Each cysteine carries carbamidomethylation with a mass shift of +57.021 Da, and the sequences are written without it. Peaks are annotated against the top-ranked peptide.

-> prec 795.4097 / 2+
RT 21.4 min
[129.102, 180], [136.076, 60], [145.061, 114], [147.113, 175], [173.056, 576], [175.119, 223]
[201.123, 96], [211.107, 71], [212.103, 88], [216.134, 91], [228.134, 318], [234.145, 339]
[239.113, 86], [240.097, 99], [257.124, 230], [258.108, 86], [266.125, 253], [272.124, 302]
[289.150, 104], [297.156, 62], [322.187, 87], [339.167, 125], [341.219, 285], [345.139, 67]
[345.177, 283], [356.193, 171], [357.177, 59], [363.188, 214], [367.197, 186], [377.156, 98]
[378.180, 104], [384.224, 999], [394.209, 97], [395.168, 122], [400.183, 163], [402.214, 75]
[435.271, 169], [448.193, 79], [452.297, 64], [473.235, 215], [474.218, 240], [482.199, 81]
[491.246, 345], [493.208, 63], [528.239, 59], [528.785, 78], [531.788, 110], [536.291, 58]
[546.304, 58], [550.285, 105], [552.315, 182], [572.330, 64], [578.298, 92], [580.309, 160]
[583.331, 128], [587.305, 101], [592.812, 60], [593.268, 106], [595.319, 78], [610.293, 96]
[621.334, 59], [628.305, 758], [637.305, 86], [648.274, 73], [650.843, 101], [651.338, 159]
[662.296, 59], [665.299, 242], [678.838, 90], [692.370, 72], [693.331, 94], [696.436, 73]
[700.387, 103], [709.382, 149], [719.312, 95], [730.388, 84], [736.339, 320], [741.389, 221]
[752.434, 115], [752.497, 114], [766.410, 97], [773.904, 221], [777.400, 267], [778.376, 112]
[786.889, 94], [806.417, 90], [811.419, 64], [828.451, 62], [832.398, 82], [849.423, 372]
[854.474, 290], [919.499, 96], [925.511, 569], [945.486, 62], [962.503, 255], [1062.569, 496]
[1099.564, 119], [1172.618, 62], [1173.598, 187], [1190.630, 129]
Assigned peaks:
mz,ion
147.113,y1 +K
234.145,y2 +S
363.188,y3 +E
491.246,y4 +Q
628.305,y5 +H
741.389,y6 +I
854.474,y7 +L
925.511,y8 +A
1062.569,y9 +H
531.788,y9²⁺
1190.630,y10 +Q
709.382,y12²⁺ +VQ
173.056,b1 +[Carbamyl]-E
272.124,b2 +V
400.183,b3 +Q
528.239,b4 +Q
665.299,b5 +H
736.339,b6 +A
849.423,b7 +L
962.503,b8 +I
1099.564,b9 +H
550.285,b9²⁺
678.838,b11²⁺ +QE
129.102,y1-H2O
216.134,y2-H2O
345.177,y3-H2O
473.235,y4-H2O
474.218,y4-NH3
610.293,y5-H2O
1172.618,y10-H2O
1173.598,y10-NH3
587.305,y10-NH3²⁺
650.843,y11-H2O²⁺
651.338,y11-NH3²⁺
648.274,b5-NH3
719.312,b6-NH3
832.398,b7-NH3
945.486,b8-NH3
145.061,a1
637.305,a5
786.889,precursor-NH3²⁺
228.134,int VQ
240.097,int QE-H2O
257.124,int QQ
258.108,int QE
266.125,int QH
322.187,int HAL
345.139,int QES
356.193,int VQQ
377.156,int HQE-H2O
395.168,int HQE
435.271,int HALI
482.199,int HQES
Putative peptide: [Carbamyl]-EVQQHALIHQESK - 0.90
PTMs: carbamylation on the N-terminus | Error: +5.7 ppm | Protein's organism: Homo sapiens

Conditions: Sample source (organism): Homo sapiens. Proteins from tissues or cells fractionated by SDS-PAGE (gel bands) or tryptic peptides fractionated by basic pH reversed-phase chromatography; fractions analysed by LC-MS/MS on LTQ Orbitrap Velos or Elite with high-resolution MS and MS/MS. Proteins were proteolysed with trypsin. Fragment ions were generated by HCD.